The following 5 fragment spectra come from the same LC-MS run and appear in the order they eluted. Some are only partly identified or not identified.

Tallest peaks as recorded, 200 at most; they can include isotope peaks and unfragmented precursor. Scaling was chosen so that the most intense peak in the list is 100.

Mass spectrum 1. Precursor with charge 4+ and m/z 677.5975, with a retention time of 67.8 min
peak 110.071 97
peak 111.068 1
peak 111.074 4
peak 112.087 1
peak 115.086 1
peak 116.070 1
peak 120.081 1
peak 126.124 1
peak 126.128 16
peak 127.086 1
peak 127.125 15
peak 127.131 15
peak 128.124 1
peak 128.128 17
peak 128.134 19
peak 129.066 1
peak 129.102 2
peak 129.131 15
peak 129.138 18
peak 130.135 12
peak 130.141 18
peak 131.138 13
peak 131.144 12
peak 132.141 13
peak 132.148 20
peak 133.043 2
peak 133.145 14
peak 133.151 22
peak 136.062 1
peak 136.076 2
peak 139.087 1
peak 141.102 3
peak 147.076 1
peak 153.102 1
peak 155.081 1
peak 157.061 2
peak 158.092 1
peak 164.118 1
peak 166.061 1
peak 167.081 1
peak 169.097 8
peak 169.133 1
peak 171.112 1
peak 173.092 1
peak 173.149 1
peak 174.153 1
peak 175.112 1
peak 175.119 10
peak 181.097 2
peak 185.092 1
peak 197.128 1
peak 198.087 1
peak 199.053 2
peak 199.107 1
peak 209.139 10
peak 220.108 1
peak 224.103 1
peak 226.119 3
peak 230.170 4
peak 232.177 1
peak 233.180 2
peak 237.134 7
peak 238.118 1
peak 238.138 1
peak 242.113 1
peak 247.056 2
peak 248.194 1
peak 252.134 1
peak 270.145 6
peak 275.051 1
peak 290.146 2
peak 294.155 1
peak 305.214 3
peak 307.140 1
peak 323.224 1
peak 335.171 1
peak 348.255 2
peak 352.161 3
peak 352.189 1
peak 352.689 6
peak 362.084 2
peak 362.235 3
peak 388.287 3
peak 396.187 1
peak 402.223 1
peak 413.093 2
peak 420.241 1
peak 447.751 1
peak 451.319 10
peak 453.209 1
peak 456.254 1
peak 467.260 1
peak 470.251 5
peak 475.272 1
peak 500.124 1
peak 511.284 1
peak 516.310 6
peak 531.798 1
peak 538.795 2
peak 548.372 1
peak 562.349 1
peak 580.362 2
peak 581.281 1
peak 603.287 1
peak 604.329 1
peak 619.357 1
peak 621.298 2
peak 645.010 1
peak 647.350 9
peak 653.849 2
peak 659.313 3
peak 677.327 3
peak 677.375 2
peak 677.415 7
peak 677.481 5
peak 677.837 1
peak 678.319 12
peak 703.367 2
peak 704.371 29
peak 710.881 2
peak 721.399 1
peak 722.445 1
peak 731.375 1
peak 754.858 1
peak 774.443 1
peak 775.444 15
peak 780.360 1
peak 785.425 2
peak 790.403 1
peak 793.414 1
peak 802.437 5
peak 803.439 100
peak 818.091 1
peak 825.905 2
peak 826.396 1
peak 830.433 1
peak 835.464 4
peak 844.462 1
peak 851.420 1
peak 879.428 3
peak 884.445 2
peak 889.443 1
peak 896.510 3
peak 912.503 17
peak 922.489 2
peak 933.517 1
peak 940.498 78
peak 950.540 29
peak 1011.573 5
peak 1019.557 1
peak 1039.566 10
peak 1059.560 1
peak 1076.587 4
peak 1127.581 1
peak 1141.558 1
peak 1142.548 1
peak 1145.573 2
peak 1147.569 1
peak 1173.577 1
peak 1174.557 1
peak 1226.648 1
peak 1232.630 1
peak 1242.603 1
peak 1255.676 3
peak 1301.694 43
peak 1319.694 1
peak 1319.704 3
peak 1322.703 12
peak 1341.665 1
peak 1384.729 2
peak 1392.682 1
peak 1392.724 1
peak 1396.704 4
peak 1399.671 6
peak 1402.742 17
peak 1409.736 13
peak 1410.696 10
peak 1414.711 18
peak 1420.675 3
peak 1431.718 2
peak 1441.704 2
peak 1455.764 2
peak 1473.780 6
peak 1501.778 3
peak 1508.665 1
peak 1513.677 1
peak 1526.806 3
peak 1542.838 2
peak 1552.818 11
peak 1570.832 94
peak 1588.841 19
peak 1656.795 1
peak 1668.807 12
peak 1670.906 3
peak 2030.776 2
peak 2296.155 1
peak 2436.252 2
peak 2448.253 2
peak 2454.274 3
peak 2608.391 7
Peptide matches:
- [+304.2071]-GPGMGVHVPATPQGS[+79.9663]PMK[+304.2071]DR [99%]
Formula: C101[13C]14H190N29[15N]4O35PS2 | Theoretical neutral mass: 2706.3632 Da
Marked peaks: b6+ = 803.439, immonium H = 110.071, y12-H3PO4+ = 1570.832, b7+ = 940.498, y9-H3PO4+ = 1301.694, b5+ = 704.371, y5+ = 950.540, reporter ion = 133.151, reporter ion = 132.148, reporter ion = 128.134, reporter ion = 130.141, reporter ion = 129.138, reporter ion = 128.128, y10-H3PO4+ = 1402.742, a7+ = 912.503, reporter ion = 126.128, reporter ion = 127.131, a6+ = 775.444, reporter ion = 129.131, reporter ion = 127.125, reporter ion = 133.145, reporter ion = 132.141, reporter ion = 131.138, reporter ion = 130.135, reporter ion = 131.144, y12+ = 1668.807, y1+ = 175.119, b8+ = 1039.566, int. VH-CO = 209.139, b4+ = 647.350, int. PA = 169.097, int. VH = 237.134, y11-H3PO4+ = 1473.780, int. PAT = 270.145, b3+ = 516.310, y9+ = 1399.671, a8+ = 1011.573, immonium H 13C = 111.074, y7-H3PO4+ = 1076.587, int. PA-CO = 141.102, int. PQ = 226.119, b15++ = 879.428, b1+ = 362.235, intact tag = 305.214, b7-H2O+ = 922.489, b6-H2O+ = 785.425, y12-H2O++ = 825.905, y7-H3PO4++ = 538.795, y2+ = 290.146, int. TP-H2O = 181.097, y13++ = 884.445, a4+ = 619.357, int. VP = 197.128, int. GVH = 294.155, int. PAT-H2O = 252.134, immonium R-NH3 = 112.087, b10++ = 604.329, y6-H3PO4+ = 1019.557, int. PG = 155.081, y3+ = 722.445, int. TP = 199.107, y1-NH3+ = 158.092, b8-H2O++ = 511.284, b15-H3PO4++ = 830.433, int. TP-CO = 171.112, reporter ion = 126.124, int. VP-CO = 169.133, y7+ = 1174.557, reporter ion = 128.124, y5-NH3++ = 467.260, int. AT = 173.092, y19++ = 1173.577, int. VH 13C = 238.138, y12-NH3++ = 826.396, int. PG-CO = 127.086, y5-NH3+ = 933.517

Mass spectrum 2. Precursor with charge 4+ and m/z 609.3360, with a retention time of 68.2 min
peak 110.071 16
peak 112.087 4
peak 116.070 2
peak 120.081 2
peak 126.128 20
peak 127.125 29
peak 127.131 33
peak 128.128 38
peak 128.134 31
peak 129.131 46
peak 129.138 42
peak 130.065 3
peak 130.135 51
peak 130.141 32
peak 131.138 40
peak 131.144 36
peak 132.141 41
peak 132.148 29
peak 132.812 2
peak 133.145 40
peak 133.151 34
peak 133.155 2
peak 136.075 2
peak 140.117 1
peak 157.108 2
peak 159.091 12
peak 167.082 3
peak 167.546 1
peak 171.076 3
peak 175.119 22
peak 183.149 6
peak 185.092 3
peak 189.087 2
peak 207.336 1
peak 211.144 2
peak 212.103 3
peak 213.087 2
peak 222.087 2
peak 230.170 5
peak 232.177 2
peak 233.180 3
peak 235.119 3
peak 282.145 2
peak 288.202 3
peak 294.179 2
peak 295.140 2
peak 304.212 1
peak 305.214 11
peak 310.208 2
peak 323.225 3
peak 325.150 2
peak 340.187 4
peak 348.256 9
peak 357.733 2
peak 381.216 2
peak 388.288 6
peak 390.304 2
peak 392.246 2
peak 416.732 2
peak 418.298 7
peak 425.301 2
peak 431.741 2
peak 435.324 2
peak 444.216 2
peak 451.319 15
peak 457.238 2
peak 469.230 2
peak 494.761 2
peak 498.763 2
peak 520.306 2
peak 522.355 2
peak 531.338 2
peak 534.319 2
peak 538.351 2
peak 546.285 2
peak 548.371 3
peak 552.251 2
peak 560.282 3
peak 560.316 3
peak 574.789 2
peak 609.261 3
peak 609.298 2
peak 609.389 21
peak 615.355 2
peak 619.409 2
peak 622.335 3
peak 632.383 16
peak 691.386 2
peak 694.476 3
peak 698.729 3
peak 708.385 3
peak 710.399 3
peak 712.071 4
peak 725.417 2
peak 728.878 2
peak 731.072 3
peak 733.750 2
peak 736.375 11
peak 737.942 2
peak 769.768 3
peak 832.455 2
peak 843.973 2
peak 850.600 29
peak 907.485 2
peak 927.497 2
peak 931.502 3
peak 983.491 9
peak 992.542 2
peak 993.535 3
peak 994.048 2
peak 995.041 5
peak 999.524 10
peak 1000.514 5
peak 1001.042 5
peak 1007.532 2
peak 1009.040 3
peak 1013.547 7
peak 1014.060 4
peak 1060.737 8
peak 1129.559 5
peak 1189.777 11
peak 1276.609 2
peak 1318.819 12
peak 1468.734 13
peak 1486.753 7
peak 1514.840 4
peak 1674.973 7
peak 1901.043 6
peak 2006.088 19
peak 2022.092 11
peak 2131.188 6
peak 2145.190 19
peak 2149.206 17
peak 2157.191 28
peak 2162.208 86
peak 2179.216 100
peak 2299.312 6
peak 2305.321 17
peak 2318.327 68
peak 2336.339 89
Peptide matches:
- [+304.2071]-LK[+304.2071]PLEESS[+79.9663]TETSLRR [75%]
- [+304.2071]-LK[+304.2071]PLEES[+79.9663]STETSLRR [20%]
The site of the modification is ambiguous.
Marked peaks, assuming the first: reporter ion = 130.135, reporter ion = 129.131, reporter ion = 129.138, reporter ion = 132.141, reporter ion = 133.145, reporter ion = 131.138, reporter ion = 128.128, reporter ion = 131.144, reporter ion = 133.151, reporter ion = 127.131, reporter ion = 130.141, reporter ion = 128.134, reporter ion = 127.125, b2+ = 850.600, reporter ion = 132.148, y1+ = 175.119, reporter ion = 126.128, y5+ = 632.383, b6+ = 1318.819, b5+ = 1189.777, intact tag = 305.214, b4+ = 1060.737, y13-H3PO4+ = 1486.753, b1+ = 418.298, int. PLE = 340.187, immonium R-NH3 = 112.087, y8-H3PO4+ = 931.502, b8-H3PO4++ = 737.942, y1-H2O+ = 157.108, y5-NH3+ = 615.355, y7++ = 431.741, reporter ion = 133.155, y6++ = 381.216, y4+ = 531.338, y11-H3PO4+ = 1276.609, a1+ = 390.304, int. PLEE = 469.230, b4-NH3++ = 522.355

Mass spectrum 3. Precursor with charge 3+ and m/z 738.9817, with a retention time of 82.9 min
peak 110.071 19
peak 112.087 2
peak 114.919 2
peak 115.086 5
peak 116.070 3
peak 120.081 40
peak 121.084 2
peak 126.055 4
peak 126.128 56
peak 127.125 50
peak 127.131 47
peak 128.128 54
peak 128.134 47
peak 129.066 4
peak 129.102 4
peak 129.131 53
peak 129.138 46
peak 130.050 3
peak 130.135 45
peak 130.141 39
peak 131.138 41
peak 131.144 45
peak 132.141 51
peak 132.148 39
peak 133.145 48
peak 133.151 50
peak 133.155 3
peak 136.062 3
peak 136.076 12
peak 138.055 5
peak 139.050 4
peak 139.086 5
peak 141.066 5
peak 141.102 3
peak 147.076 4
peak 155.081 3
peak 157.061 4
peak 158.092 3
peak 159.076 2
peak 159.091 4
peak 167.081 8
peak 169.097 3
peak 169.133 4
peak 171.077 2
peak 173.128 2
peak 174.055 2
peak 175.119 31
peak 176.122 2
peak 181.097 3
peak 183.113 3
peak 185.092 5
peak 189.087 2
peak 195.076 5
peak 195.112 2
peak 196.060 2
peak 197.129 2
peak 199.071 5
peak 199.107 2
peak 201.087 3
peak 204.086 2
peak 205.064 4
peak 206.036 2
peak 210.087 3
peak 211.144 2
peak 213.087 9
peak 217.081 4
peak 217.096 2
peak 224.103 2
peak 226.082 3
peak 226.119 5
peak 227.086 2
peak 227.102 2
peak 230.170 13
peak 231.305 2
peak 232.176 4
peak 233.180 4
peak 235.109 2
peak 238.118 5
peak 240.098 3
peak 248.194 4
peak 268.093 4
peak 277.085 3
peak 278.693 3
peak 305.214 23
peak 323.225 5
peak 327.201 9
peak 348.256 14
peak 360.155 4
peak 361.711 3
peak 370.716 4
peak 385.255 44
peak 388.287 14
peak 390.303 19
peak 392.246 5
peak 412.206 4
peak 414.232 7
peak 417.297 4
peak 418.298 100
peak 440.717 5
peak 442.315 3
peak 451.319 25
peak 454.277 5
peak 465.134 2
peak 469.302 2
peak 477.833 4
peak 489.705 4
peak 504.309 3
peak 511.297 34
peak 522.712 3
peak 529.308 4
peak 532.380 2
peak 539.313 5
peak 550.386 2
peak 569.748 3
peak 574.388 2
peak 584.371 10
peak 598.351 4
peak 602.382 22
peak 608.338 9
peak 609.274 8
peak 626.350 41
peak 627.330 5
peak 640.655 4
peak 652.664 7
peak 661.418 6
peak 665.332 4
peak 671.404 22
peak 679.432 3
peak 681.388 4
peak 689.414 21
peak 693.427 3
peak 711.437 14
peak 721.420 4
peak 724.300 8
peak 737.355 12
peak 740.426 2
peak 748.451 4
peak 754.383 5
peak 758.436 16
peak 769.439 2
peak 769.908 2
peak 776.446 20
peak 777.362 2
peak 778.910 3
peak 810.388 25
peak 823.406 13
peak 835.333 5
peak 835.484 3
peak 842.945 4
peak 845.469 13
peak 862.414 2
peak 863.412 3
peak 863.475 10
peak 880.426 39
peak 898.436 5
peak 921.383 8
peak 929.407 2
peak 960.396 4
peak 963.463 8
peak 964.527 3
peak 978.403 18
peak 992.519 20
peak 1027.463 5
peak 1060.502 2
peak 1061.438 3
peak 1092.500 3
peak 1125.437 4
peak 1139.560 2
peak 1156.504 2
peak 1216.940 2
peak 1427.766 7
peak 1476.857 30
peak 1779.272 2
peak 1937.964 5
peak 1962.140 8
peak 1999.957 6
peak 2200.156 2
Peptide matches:
- [+304.2071]-LPSSSSEM[+15.9949]GS[+79.9663]QDGS[+79.9663]PLR [99%]
Formula: C77[13C]7H142N22[15N]2O39P2S | Theoretical neutral mass: 2213.9238 Da
Marked peaks: b1+ = 418.298, reporter ion = 126.128, reporter ion = 128.128, reporter ion = 129.131, reporter ion = 132.141, reporter ion = 133.151, reporter ion = 127.125, reporter ion = 133.145, reporter ion = 127.131, reporter ion = 128.134, reporter ion = 129.138, reporter ion = 130.135, reporter ion = 131.144, y3+ = 385.255, reporter ion = 131.138, reporter ion = 132.148, reporter ion = 130.141, y5-H3PO4+ = 511.297, y1+ = 175.119, intact tag = 305.214, b3+ = 602.382, b4-H2O+ = 671.404, b4+ = 689.414, b7+ = 992.519, b5+ = 776.446, a1+ = 390.303, y9-H3PO4+ = 978.403, b5-H2O+ = 758.436, b6-H2O+ = 845.469, b3-H2O+ = 584.371, b6+ = 863.475, y6+ = 724.300, y5+ = 609.274, y8-H3PO4+ = 921.383, int. PS-H2O = 167.081, a4+ = 661.418, y7-NH3+ = 835.333, int. PS = 185.092, y4-H3PO4+ = 454.277, y7-H3PO4+ = 754.383, int. SE-H2O = 199.071, int. M[+15.9949]G = 205.064, a5+ = 748.451, y9-H3PO4++ = 489.705, y10-H3PO4+ = 1125.437, int. SE = 217.081, int. EM[+15.9949] = 277.085, y1-NH3+ = 158.092, a7+ = 964.527, a6+ = 835.484, reporter ion = 133.155, y1+ 13C = 176.122, a3+ = 574.388, b8+ = 1139.560, immonium R-NH3 = 112.087, int. PL = 211.144, int. SE-CO = 189.087

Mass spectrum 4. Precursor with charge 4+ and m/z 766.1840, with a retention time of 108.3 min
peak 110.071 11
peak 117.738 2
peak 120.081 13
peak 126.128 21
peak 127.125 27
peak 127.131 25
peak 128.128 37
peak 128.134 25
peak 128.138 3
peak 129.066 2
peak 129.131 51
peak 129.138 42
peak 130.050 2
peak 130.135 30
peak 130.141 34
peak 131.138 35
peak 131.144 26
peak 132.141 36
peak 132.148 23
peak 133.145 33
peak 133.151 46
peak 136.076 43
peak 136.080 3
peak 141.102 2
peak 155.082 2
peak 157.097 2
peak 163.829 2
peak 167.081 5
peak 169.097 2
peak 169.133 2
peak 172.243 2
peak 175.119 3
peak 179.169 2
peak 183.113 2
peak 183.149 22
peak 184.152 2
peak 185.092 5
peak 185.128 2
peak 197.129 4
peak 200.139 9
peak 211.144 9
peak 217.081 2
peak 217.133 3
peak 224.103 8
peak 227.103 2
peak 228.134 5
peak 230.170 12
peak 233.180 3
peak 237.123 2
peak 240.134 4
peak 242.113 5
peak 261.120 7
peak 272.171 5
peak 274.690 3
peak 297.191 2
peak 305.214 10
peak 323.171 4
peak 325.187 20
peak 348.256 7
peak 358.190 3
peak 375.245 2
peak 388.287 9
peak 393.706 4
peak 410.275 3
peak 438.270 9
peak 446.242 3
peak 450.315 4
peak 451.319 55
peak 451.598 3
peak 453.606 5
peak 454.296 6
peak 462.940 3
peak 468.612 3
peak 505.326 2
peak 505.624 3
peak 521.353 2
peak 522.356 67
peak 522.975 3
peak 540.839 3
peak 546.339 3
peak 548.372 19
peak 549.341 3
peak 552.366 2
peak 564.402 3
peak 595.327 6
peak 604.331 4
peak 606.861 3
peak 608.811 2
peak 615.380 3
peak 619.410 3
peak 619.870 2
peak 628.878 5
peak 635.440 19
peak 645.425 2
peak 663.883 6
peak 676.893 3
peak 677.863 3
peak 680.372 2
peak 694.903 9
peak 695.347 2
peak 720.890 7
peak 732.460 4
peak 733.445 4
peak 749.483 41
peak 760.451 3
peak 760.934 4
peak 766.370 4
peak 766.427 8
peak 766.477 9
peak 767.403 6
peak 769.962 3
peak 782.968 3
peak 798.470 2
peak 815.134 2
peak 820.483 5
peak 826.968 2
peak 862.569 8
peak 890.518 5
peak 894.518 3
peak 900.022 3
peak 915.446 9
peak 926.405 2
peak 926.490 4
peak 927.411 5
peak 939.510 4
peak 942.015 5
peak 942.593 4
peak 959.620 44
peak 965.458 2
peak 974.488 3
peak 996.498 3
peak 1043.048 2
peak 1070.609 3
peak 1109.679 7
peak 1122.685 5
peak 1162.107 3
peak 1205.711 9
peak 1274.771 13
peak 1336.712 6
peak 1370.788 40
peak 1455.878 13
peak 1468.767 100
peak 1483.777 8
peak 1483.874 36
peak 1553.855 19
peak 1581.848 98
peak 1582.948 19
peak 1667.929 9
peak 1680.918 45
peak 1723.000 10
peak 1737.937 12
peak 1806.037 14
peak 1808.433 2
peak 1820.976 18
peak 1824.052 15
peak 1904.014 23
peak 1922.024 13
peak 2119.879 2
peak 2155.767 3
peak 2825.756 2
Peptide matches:
- [+304.2071]-K[+304.2071]TS[+79.9663]TTFNIVGTTYPINLAK[+304.2071] [70%]
- [+304.2071]-K[+304.2071]T[+79.9663]STTFNIVGTTYPINLAK[+304.2071] [25%]
The site of the modification is ambiguous.
Marked peaks, assuming the first: b7+ = 1468.767, b8+ = 1581.848, y2+ = 522.356, y1+ = 451.319, reporter ion = 129.131, reporter ion = 133.151, b9+ = 1680.918, y6+ = 959.620, immonium Y = 136.076, reporter ion = 129.138, y4+ = 749.483, b7-H3PO4+ = 1370.788, reporter ion = 128.128, b8-H3PO4+ = 1483.874, reporter ion = 132.141, reporter ion = 131.138, reporter ion = 130.141, reporter ion = 133.145, reporter ion = 130.135, reporter ion = 127.125, reporter ion = 131.144, reporter ion = 127.131, reporter ion = 128.134, reporter ion = 132.148, int. PI-CO = 183.149, reporter ion = 126.128, int. PIN = 325.187, a8+ = 1553.855, b9-H3PO4+ = 1582.948, y3+ = 635.440, b11-H2O+ = 1820.976, immonium F = 120.081, b12-H2O+ = 1922.024, b10+ = 1737.937, intact tag = 305.214, y8-H2O+ = 1205.711, int. NI-CO = 200.139, int. PINL = 438.270, int. PI = 211.144, y5+ = 862.569, b5-H3PO4+ = 1109.679, b3-H3PO4++ = 454.296, b5-H2O++ = 595.327, b6-H2O+ = 1336.712, y7+ = 1122.685, int. NI = 228.134, b6-H3PO4++ = 628.878, b10-H3PO4++ = 820.483, y6-NH3+ = 942.593, b5++ = 604.331, y4-NH3+ = 732.460, b6++ = 677.863, reporter ion = 128.138, int. VG = 157.097, y2-NH3+ = 505.326, b13-H2O++ = 1043.048, y4++ = 375.245, int. PI-CO 13C = 184.152, int. LA = 185.128

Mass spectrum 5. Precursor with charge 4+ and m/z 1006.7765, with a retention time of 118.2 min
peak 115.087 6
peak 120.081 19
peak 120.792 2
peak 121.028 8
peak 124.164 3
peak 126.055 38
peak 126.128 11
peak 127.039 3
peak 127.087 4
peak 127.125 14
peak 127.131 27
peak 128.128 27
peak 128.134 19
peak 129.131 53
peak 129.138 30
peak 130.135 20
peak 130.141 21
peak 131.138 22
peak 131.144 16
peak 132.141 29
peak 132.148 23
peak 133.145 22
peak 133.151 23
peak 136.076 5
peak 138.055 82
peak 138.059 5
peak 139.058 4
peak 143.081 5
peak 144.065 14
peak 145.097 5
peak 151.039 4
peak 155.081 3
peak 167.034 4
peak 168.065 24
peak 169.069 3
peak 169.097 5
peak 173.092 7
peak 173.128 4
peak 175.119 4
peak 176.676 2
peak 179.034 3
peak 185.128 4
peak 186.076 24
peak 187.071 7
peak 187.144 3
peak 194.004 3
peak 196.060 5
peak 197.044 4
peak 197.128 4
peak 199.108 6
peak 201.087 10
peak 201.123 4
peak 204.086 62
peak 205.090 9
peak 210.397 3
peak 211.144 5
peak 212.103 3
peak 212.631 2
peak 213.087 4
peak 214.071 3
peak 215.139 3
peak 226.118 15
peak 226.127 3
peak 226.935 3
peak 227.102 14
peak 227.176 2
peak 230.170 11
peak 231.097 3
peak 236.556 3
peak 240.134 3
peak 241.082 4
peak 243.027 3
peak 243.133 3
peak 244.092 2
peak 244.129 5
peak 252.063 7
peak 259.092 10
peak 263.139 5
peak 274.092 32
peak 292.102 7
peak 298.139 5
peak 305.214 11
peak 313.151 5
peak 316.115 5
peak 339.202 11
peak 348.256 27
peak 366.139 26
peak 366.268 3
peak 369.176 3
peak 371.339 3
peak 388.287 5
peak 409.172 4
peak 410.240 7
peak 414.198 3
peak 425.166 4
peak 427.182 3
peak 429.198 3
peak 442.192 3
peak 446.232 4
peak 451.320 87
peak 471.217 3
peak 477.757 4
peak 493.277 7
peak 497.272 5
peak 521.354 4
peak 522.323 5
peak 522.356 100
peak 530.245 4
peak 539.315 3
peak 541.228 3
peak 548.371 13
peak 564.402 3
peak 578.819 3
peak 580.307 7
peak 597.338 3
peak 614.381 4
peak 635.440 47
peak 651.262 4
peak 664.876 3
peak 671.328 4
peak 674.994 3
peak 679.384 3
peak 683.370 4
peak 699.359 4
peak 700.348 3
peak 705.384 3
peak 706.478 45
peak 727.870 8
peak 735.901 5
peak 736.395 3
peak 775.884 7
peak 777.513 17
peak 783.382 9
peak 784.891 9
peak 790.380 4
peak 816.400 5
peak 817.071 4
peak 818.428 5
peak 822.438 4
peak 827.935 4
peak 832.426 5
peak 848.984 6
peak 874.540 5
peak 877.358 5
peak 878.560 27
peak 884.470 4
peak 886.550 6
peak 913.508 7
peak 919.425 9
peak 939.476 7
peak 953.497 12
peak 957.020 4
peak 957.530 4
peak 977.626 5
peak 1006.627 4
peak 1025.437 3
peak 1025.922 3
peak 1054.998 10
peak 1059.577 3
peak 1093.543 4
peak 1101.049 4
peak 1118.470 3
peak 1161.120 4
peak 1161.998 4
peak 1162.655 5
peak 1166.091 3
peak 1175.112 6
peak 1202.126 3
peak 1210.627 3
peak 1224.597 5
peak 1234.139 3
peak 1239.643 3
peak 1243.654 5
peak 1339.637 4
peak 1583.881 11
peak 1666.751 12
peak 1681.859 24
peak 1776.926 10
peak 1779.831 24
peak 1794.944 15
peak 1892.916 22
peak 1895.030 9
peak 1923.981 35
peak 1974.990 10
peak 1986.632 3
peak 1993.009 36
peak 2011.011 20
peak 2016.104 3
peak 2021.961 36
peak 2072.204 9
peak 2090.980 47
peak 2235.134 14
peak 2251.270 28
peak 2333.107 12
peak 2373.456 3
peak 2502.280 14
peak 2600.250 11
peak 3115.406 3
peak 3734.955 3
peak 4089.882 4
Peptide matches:
- [+304.2071]-RLSNVSSS[+79.9663]GS[+79.9663]INLLESPQLATLAEDVTAALAK[+304.2071] [15%]
- [+304.2071]-RLSNVSS[+79.9663]SGS[+79.9663]INLLESPQLATLAEDVTAALAK[+304.2071] [15%]
- [+304.2071]-RLSNVS[+79.9663]SSGS[+79.9663]INLLESPQLATLAEDVTAALAK[+304.2071] [10%]
- [+304.2071]-RLSNVSS[+79.9663]S[+79.9663]GSINLLESPQLATLAEDVTAALAK[+304.2071] [10%]
The site of the modification is ambiguous.
Marked peaks, assuming the first: y2+ = 522.356, y1+ = 451.320, reporter ion = 129.131, y3+ = 635.440, b16-H2O+ = 2090.980, y4+ = 706.478, b15+ = 2021.961, b15-H3PO4+ = 1923.981, reporter ion = 129.138, reporter ion = 132.141, reporter ion = 128.128, y6+ = 878.560, reporter ion = 127.131, b13+ = 1779.831, b13-H3PO4+ = 1681.859, reporter ion = 132.148, reporter ion = 133.151, reporter ion = 131.138, reporter ion = 133.145, b14+ = 1892.916, reporter ion = 130.141, reporter ion = 130.135, b16-H3PO4+ = 2011.011, reporter ion = 128.134, y5+ = 777.513, reporter ion = 131.144, b14-H3PO4+ = 1794.944, int. PQ = 226.118, reporter ion = 127.125, b12+ = 1666.751, reporter ion = 126.128, intact tag = 305.214, int. PQL = 339.202, b16++ = 1054.998, int. AE = 201.087, b12-H3PO4++ = 784.891, b11-H3PO4++ = 727.870, int. AT = 173.092, int. PQLA = 410.240, b19-H3PO4++ = 1175.112, int. AA-CO = 115.087, int. AT-CO = 145.097, b5+ = 874.540, y7+ = 977.626, int. AED = 316.115, int. TAA = 244.129, int. AA = 143.081, int. SPQ = 313.151, int. LS-CO = 173.128, int. LS = 201.123, int. TL-H2O = 197.128, b10-H3PO4++ = 671.328, int. LA = 185.128, b20-H3PO4++ = 1210.627, int. AT-H2O = 155.081, int. TL = 215.139, int. ESPQ = 442.192, int. LAED = 429.198, int. LE = 243.133, int. TL-CO = 187.144, int. LL = 227.176

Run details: The biological source of the sample is Rattus norvegicus. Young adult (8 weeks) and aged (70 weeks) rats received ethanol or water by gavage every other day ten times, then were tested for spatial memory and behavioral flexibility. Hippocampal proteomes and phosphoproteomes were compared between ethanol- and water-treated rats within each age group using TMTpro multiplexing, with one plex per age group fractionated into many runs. The sample: material: hippocampus; time: aged (70 weeks old at start); extract: phosphopeptide enrichment; tmt mix: ethanol gavage and water gavage rats; fraction: 4. Cleavage enzyme: trypsin. Acquisition was done on Q Exactive HF.